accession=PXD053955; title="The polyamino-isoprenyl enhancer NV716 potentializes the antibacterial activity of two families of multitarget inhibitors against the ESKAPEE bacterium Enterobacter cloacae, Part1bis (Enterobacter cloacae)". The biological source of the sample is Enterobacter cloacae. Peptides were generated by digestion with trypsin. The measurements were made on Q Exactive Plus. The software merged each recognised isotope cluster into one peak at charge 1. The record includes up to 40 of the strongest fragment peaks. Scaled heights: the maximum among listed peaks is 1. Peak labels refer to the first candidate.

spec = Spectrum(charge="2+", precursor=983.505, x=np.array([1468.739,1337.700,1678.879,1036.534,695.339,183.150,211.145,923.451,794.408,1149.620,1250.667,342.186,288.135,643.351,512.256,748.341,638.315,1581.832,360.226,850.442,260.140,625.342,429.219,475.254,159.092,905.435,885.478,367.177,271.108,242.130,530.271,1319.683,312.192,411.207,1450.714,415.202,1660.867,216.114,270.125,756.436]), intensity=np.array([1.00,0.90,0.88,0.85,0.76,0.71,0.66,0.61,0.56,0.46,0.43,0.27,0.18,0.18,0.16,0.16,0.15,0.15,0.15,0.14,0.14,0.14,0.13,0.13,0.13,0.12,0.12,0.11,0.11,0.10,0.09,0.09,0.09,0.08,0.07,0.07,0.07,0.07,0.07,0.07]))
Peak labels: y3 = 360.226 | y4 = 475.254 | y5 = 638.315 | y6 = 695.339 | y7 = 794.408 | y8 = 923.451 | y9 = 1036.534 | y10 = 1149.620 | y11 = 1250.667 | y12 = 1337.700 | y13 = 1468.739 | y14 = 1581.832 | y15 = 1678.879 | b2 = 288.135 | y8-H2O = 905.435 | y12-H2O = 1319.683 | y15-H2O = 1660.867 | b2-H2O = 270.125 | b3-H2O = 367.177 | a2 = 260.140 | internal-PI-CO = 183.150 | internal-PI = 211.145 | internal-TPI = 312.192 | internal-PIM = 342.186 | internal-PIMS = 429.219 | internal-PIMSTL = 643.351 | Imm-W = 159.092
Ranked matches:
- WTPIMSTLLEVGYDNVK	0.99
PTMs: none
Molecular formula: C90H140N20O27S
Order not fixed by the main ion series: W1-T2, N15-K17